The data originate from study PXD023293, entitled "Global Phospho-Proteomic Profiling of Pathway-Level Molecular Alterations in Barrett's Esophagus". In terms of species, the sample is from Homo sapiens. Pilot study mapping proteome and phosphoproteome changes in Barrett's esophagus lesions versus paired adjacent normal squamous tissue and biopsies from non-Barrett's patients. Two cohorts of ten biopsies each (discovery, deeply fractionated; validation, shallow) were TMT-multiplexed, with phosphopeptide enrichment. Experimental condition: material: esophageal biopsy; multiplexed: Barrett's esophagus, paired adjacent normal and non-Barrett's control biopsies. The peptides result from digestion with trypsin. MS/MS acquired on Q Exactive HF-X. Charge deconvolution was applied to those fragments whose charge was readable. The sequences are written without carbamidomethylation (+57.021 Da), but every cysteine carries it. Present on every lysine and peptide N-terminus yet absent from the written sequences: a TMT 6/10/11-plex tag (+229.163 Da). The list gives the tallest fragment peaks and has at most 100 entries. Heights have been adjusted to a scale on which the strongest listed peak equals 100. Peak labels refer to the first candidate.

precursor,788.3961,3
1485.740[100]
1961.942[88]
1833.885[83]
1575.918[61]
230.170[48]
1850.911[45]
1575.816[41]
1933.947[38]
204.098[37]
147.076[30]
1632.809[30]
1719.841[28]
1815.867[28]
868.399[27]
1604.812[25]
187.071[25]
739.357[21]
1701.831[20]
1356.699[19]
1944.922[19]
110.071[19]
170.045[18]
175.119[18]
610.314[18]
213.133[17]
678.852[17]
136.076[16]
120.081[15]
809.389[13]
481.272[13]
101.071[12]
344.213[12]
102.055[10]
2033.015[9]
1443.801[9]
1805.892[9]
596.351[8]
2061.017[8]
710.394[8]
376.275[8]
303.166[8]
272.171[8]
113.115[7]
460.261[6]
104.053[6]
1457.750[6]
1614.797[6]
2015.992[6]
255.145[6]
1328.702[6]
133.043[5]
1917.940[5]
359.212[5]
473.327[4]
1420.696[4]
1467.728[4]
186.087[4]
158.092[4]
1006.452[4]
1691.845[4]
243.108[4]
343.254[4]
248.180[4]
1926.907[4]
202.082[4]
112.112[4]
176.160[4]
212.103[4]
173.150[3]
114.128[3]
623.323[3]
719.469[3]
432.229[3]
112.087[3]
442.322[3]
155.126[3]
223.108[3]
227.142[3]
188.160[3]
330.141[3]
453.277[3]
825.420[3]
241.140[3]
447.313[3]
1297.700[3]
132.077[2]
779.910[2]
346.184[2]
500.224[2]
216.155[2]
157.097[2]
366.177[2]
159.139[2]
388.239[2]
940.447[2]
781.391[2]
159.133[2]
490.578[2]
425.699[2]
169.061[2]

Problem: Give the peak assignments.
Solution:
147.076 y1 +Q
204.098 y2 +G
303.166 y3 +V
344.213 b1 +N
481.272 b2 +H
241.140 b2(2+)
610.314 b3 +E
739.357 b4 +E
868.399 b5 +E
500.224 b6(2+) +M
1356.699 b7 +K
678.852 b7(2+)
1485.740 b8 +E
1632.809 b9 +F
1719.841 b10 +S
1833.885 b11 +N
1961.942 b12 +Q
2061.017 b13 +V
186.087 y2-H2O
187.071 y2-NH3
425.699 b5-H2O(2+)
1467.728 b8-H2O
1614.797 b9-H2O
1701.831 b10-H2O
1815.867 b11-H2O
1944.922 b12-NH3
453.277 a2
1328.702 a7
1457.750 a8
1604.812 a9
1691.845 a10
1805.892 a11
1933.947 a12
2033.015 a13
157.097 int. VG
202.082 int. SN
243.108 int. NQ
330.141 int. SNQ
101.071 imm. Q
102.055 imm. E
104.053 imm. M
110.071 imm. H
120.081 imm. F
230.170 intact tag

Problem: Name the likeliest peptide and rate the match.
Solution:
  NHEEEMKEFSNQVVGQ (confidence 0.99)